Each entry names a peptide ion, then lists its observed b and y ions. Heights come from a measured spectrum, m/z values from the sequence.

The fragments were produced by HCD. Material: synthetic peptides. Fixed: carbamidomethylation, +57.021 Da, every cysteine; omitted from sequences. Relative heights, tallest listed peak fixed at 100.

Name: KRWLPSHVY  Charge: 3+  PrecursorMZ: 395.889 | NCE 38
182.0812 (100) "y1"
418.2085 (47) "y3"
285.2033 (45) "b2"
471.2827 (40) "b3"
602.2933 (39) "y5"
453.2589 (36) "b7²⁺"
505.2405 (35) "y4"
584.3667 (32) "b4"
768.4515 (30) "b6"
236.1450 (29) "b3²⁺"
281.1496 (22) "y2"
301.6503 (12) "y5²⁺"
681.4195 (6) "b5"
384.7294 (6) "b6²⁺"
341.2134 (4) "b5²⁺"
905.5104 (4) "b7"
292.6870 (4) "b4²⁺"

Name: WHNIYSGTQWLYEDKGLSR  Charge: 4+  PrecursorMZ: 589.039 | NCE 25
633.8275 (100) "y10²⁺"
540.7878 (50) "y9²⁺"
820.4073 (44) "y14²⁺"
484.2458 (34) "y8²⁺"
697.8568 (32) "y11²⁺"
551.2725 (31) "b4"
776.8914 (25) "y13²⁺"
714.3358 (19) "b5"
324.1455 (14) "b2"
967.4843 (13) "y8"
858.3893 (11) "b7"
748.3806 (10) "y12²⁺"
432.2565 (9) "y4"
438.1884 (8) "b3"
959.4370 (7) "b8"
480.2221 (6) "b8²⁺"
422.8874 (6) "y10³⁺"
402.7141 (6) "y7²⁺"
675.3784 (6) "y6"
801.3679 (5) "b6"
804.4210 (5) "y7"
560.3515 (5) "y5"
1087.4956 (5) "b9"
338.1928 (4) "y6²⁺"
637.2911 (4) "b10²⁺"
1080.5684 (4) "y9"
401.1876 (4) "b6²⁺"
175.1190 (4) "y1"
499.2562 (4) "y12³⁺"
601.6284 (3) "y15³⁺"
276.1399 (3) "b4²⁺"
280.6794 (3) "y5²⁺"
465.5736 (2) "y11³⁺"
360.8610 (2) "y9³⁺"
357.6715 (2) "b5²⁺"
375.2350 (2) "y3"

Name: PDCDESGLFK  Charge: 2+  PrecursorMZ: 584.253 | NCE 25
1070.4459 (100) "y9"
955.4189 (91) "y8"
213.0870 (76) "b2"
294.1812 (45) "y2"
147.1128 (42) "y1"
795.3883 (39) "y7"
680.3614 (24) "y6"
551.3188 (23) "y5"
373.1176 (22) "b3"
488.1446 (20) "b4"
478.2131 (16) "y8²⁺"
617.1872 (10) "b5"
1021.3931 (9) "b9"
464.2867 (7) "y4"
704.2192 (7) "b6"
407.2653 (5) "y3"

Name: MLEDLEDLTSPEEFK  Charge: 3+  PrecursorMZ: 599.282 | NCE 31
649.3192 (100) "y5"
245.1318 (74) "b2"
294.1812 (57) "y2"
147.1128 (25) "y1"
736.3512 (17) "y6"
837.3989 (14) "y7"
374.1744 (13) "b3"
489.2014 (13) "b4"
423.2238 (13) "y3"
325.1632 (12) "y5²⁺"
552.2664 (8) "y4"
846.3550 (5) "b7"
1065.5099 (5) "y9"
602.2854 (4) "b5"
731.3280 (3) "b6"
368.6792 (3) "y6²⁺"
1194.5525 (2) "y10"
950.4829 (1) "y8"

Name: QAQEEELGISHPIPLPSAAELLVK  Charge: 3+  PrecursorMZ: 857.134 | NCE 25
871.5142 (100) "y17²⁺"
200.1030 (78) "b2"
927.5510 (59) "y9"
1121.6201 (58) "y21²⁺"
1137.6877 (56) "y11"
1185.6494 (52) "y22²⁺"
928.0562 (51) "y18²⁺"
1057.0988 (47) "y20²⁺"
992.5775 (41) "y19²⁺"
464.2791 (33) "y9²⁺"
786.4614 (27) "y15²⁺"
1347.8246 (23) "y13"
569.3475 (17) "y11²⁺"
742.9454 (15) "y14²⁺"
674.4160 (13) "y13²⁺"
843.0034 (13) "y16²⁺"
716.8570 (12) "b13²⁺"
328.1616 (11) "b3"
457.2041 (9) "b4"
147.1128 (9) "y1"
998.4789 (8) "b9"
472.3493 (6) "y4"
828.3734 (5) "b7"

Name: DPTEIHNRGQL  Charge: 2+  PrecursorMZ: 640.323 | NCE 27
582.8096 (100) "y10²⁺"
724.3849 (21) "y6"
574.7758 (18) "b10²⁺"
587.3260 (12) "y5"
534.2833 (11) "y9²⁺"
443.1772 (11) "b4"
837.4689 (9) "y7"
556.2613 (7) "b5"
966.5115 (4) "y8"
314.1347 (4) "b3"
483.7594 (3) "y8²⁺"
693.3203 (3) "b6"
213.0870 (3) "b2"
1067.5592 (3) "y9"
419.2381 (2) "y7²⁺"
473.2831 (2) "y4"
482.2358 (2) "b8²⁺"
362.6961 (1) "y6²⁺"
510.7465 (1) "b9²⁺"
807.3632 (1) "b7"
963.4643 (1) "b8"
317.1819 (1) "y3"
1020.4857 (1) "b9"
260.1605 (1) "y2"
132.1019 (1) "y1"
1148.5443 (1) "b10"
1164.6119 (1) "y10"

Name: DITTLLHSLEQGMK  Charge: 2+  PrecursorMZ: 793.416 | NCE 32
929.4509 (100) "y8"
1042.5350 (62) "y9"
792.3920 (57) "y7"
229.1183 (37) "b2"
679.3608 (35) "y12²⁺"
147.1128 (21) "y1"
1155.6190 (19) "y10"
628.8370 (18) "y11²⁺"
465.2291 (18) "y8²⁺"
335.1747 (17) "y3"
1256.6667 (17) "y11"
463.2333 (17) "y4"
544.2977 (16) "b5"
431.2137 (16) "b4"
705.3600 (15) "y6"
330.1660 (15) "b3"
1357.7144 (14) "y12"
592.2759 (14) "y5"
794.4407 (12) "b7"
1123.5994 (10) "b10"
521.7711 (10) "y9²⁺"
1308.6794 (10) "b12"
578.3132 (9) "y10²⁺"
657.3818 (8) "b6"
735.9029 (8) "y13²⁺"
881.4727 (7) "b8"
278.1533 (7) "y2"
994.5568 (4) "b9"
1251.6580 (4) "b11"
1439.7198 (4) "b13"
654.8433 (3) "b12²⁺"
562.3033 (1) "b10²⁺"